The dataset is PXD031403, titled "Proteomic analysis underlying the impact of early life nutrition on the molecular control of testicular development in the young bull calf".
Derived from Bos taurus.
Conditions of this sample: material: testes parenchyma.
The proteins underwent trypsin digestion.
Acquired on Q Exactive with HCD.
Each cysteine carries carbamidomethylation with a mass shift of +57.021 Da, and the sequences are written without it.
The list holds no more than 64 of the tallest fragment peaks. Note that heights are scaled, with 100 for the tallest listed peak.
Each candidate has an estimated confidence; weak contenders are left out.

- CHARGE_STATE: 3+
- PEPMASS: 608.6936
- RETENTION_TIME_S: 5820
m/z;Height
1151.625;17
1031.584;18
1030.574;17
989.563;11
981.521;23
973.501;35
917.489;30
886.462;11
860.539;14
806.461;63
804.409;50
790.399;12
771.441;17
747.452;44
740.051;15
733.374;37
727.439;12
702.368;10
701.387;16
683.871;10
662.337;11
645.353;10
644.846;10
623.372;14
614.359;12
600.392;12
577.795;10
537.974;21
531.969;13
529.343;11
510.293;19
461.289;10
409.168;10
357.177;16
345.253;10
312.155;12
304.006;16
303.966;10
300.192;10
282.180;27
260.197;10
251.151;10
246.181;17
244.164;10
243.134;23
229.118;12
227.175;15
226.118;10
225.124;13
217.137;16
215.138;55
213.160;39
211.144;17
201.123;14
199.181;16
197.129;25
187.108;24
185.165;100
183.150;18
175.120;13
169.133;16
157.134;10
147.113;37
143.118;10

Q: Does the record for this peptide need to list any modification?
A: No, none.

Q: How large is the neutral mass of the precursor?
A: 1823.059 Da, where the mass equals 3 times (m/z − 1.00728).

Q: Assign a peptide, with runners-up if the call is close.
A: VLPILHGLGTDSYLVVK - 99%

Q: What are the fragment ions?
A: y1+ at 147.113; y2+ at 246.181; y3+ at 345.253; y9+ at 981.521; y11+ at 1151.625; y12++ at 644.846; y13++ at 701.387; y15++ at 806.461; y15+++ at 537.974; b2+ at 213.160; b13++ at 683.871; a2+ at 185.165; int PILH at 461.289; y12++ isotope at 645.353